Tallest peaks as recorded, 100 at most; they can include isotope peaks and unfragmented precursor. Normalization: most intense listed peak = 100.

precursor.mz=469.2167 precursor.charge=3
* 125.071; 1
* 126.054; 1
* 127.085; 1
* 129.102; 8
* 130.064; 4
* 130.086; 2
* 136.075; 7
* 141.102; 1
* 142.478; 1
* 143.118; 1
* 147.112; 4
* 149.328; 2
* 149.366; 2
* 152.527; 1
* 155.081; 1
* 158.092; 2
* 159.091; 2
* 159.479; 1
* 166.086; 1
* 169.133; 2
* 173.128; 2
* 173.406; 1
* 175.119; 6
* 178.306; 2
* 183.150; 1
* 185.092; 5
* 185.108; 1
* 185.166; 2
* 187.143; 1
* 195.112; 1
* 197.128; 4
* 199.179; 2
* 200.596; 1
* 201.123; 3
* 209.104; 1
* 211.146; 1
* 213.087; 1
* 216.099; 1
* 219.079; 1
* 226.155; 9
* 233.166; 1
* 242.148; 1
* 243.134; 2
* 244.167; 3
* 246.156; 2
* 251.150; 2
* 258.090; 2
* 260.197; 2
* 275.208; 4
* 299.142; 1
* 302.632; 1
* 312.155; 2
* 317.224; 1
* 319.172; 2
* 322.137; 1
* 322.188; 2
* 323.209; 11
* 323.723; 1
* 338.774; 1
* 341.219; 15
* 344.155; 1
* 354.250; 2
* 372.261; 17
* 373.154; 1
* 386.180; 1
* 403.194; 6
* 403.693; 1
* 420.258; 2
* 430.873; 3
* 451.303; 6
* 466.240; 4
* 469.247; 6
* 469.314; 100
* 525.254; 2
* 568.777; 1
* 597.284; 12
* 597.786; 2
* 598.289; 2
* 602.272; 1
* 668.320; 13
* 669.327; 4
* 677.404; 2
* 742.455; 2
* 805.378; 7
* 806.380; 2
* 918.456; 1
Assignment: DPGSMLHAMFSGR, almost certain, 99%
Molecular formula: C59H92N18O18S2
Precursor mass error: +0.3 ppm
Bond coverage: 11 of 12
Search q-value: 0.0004
Ion assignments:
| m/z | ion |
|---|---|
| 175.119 | y1 |
| 319.172 | y3 |
| 466.240 | y4 |
| 597.284 | y5 |
| 299.142 | y5^2+ |
| 668.320 | y6 |
| 805.378 | y7 |
| 403.194 | y7^2+ |
| 918.456 | y8 |
| 525.254 | y9^2+ |
| 568.777 | y10^2+ |
| 430.873 | y12^3+ |
| 213.087 | b2 |
| 158.092 | y1-17 |
| 185.092 | a2 |
| 322.188 | internal LHA |
| 373.154 | internal PGSM |
| 403.693 | y7^2+ isotope |
| 598.289 | y5 isotope |
| 669.327 | y6 isotope |
| 806.380 | y7 isotope |

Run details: The enzyme used for digestion was trypsin. MS used: Orbitrap Fusion Lumos.